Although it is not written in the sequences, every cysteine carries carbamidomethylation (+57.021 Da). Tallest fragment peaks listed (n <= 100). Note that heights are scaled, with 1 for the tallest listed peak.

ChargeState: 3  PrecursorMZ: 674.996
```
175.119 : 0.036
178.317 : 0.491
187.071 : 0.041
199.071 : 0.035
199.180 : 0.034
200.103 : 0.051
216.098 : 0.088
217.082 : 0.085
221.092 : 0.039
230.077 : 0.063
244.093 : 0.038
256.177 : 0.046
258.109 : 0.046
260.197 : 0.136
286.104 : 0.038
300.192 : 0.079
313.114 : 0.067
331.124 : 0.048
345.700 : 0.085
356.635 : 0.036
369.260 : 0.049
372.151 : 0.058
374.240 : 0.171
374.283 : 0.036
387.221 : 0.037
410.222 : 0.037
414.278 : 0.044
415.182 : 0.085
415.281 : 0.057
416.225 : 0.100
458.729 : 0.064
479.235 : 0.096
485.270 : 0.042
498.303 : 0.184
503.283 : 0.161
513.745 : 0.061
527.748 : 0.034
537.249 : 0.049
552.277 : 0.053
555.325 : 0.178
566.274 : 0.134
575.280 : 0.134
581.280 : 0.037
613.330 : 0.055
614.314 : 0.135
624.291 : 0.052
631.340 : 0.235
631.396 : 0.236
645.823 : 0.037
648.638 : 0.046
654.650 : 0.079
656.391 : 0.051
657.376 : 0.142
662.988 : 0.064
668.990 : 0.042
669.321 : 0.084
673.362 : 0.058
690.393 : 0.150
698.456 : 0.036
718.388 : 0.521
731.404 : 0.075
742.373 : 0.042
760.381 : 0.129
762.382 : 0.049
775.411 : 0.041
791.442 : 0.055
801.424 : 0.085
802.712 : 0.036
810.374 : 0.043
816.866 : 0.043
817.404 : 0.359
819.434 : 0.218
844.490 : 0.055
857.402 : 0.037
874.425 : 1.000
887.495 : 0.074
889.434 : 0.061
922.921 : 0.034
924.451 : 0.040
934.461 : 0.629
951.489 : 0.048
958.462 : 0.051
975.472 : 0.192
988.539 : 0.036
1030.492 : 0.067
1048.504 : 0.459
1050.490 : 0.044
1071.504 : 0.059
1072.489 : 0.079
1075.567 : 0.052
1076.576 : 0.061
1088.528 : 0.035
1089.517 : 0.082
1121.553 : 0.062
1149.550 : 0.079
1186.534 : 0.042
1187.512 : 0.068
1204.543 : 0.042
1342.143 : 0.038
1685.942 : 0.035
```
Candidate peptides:
  VRIEGYTDNTGGEQENLK (confidence 0.99)
Calculated mass: 2021.9654 Da
Matched intensity: 69%
Backbone bonds with an ion: 15 of 17
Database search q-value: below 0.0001
Neutral mass: 2021.966 Da
Residues whose order the peaks leave open: V1-R2, L17-K18
Peak labels: 187.071 internal EG, 199.071 internal TD-H2O, 216.098 internal NT, 217.082 internal TD, 221.092 internal GY, 230.077 internal DN, 244.093 internal EN, 256.177 b2, 258.109 internal EQ, 260.197 y2, 313.114 internal TDN-H2O, 331.124 internal TDN, 369.260 b3, 372.151 internal QEN, 374.240 y3, 410.222 b7^2+, 458.729 b8-H2O^2+, 479.235 y9-H2O^2+, 485.270 y4-H2O, 498.303 b4, 503.283 y4, 555.325 b5, 566.274 b10-H2O^2+, 575.280 b10^2+, 613.330 y5-H2O, 614.314 y5-NH3, 631.340 y5, 668.990 precursor-H2O^3+, 669.321 precursor-NH3^3+, 690.393 a6, 718.388 b6, 742.373 y6-H2O, 760.381 y6, 791.442 a7, 801.424 b7-H2O, 816.866 b15-NH3^2+, 817.404 y7, 819.434 b7, 857.402 y8-NH3, 874.425 y8, 934.461 b8, 975.472 y9, 1030.492 b9-H2O, 1048.504 b9, 1071.504 y10-H2O, 1072.489 y10-NH3, 1089.517 y10, 1121.553 a10, 1149.550 b10, 1186.534 y11-H2O, 1187.512 y11-NH3, 1204.543 y11

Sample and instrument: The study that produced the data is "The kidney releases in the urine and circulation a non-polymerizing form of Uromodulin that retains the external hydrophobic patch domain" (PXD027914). Experimental condition: organism: Homo sapiens; method: Orbitrap Fusion Lumos, trypsin digest, EThcD. Protein digestion was performed with trypsin. Dissociation method: HCD.